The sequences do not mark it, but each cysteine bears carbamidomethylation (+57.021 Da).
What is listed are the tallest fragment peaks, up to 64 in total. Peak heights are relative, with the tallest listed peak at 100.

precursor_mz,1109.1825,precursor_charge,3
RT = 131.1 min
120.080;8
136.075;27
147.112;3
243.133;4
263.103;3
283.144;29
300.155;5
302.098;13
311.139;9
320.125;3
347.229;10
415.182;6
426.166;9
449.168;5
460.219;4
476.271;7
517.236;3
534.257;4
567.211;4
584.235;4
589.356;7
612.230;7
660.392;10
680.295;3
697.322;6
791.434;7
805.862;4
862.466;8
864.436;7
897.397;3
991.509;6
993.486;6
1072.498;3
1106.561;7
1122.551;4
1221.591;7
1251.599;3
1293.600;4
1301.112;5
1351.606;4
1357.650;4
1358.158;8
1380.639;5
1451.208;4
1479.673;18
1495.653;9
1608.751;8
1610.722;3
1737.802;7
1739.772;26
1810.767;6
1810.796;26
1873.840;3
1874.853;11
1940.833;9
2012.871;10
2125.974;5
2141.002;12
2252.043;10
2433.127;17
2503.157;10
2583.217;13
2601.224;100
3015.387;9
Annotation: imm. F = 120.080; imm. Y = 136.075; y1 = 147.112; internal-EL = 243.133; internal-FD = 263.103; a2 = 283.144; internal-GEL = 300.155; internal-DGE = 302.098; b2 = 311.139; internal-FDG = 320.125; y3 = 347.229; internal-DGEL = 415.182; b3 = 426.166; internal-FDGE = 449.168; internal-PAYQ = 460.219; y4 = 476.271; a5 = 584.235; y5 = 589.356; b5 = 612.230; y6 = 660.392; y7 = 791.434; y8 = 862.466; y9 = 991.509; y10 = 1122.551; y11 = 1251.599; y23^2+ = 1301.112; y24^2+ = 1357.650; y24^2+ isotope = 1358.158; y12 = 1380.639; y13 = 1495.653; y14 = 1608.751; y15 = 1737.802; y16 = 1874.853; y20-18 = 2252.043; y21 = 2433.127; y23-18 = 2583.217; y23 = 2601.224; y27 = 3015.387
ID: YFDGELPAYQGPLHELDEEMEAMALETVK
Posterior probability: 0.99
Calculated mass: 3324.5206 Da | Matched intensity: 67% | Cleavages seen: 20 of 28 | From protein: Methionine--tRNA ligase (metG, P67578) | Location: 378-406 | Taxon: Staphylococcus aureus

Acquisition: The biological material was derived from Staphylococcus aureus. The peptides result from digestion with trypsin. The spectra were recorded on Orbitrap Fusion Lumos.